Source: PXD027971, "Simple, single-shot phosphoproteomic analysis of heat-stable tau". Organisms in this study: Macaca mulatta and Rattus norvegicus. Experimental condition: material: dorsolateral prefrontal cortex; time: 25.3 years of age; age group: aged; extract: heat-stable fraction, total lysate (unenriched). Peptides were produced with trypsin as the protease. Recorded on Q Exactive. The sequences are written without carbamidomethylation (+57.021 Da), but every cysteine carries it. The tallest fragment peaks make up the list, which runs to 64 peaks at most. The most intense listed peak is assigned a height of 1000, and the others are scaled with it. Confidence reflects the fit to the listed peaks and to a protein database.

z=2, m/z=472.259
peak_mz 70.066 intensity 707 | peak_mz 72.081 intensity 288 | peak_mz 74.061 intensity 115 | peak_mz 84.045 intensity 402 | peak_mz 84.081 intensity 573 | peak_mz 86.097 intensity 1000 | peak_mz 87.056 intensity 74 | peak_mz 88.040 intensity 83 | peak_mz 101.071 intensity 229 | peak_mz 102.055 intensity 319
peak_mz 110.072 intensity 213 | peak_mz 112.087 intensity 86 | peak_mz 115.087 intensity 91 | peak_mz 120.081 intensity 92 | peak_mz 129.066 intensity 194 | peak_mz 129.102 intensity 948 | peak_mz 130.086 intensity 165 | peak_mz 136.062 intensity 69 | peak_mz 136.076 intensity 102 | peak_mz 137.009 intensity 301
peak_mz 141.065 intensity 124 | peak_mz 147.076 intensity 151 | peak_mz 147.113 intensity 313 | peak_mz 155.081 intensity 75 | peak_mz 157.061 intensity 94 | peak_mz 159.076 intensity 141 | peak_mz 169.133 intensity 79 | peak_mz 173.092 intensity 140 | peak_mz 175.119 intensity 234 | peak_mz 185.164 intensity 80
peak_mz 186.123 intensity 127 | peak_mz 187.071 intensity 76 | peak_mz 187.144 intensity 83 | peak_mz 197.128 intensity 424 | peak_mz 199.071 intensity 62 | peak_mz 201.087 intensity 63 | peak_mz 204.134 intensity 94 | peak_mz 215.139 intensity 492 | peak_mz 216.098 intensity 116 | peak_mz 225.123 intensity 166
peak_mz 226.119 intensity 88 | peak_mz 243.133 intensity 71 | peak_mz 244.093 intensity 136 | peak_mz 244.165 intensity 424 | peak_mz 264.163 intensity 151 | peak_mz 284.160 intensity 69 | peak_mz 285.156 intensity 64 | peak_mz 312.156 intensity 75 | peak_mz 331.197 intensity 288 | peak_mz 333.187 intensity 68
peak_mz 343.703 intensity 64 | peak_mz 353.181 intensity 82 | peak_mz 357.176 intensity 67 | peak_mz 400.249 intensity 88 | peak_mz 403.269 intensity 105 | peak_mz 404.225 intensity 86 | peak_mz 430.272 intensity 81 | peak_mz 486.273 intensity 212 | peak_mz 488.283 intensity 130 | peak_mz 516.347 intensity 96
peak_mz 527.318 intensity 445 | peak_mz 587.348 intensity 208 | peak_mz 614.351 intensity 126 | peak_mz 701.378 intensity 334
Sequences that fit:
- ELSSPVSPK | 0.99
Elemental formula: C41H70N10O15 | Intensity explained: 62% | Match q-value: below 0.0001 | Measured neutral mass: 942.503 Da
Fragment assignments: y_1 147.113, y_2 244.165, y_3 331.197, y_5 527.318, y_5^2 264.163, y_6 614.351, y_7 701.378, b_2 243.133, y_1-H2O 129.102, y_1-NH3 130.086, b_2-H2O 225.123, b_3-H2O 312.156, a_1 102.055, a_2 215.139, internal-PV-CO 169.133, internal-PV 197.128, internal-SPV 284.160, imm P 70.066, imm V 72.081, imm E-H2O 84.045, imm K-NH3 84.081, imm L/I 86.097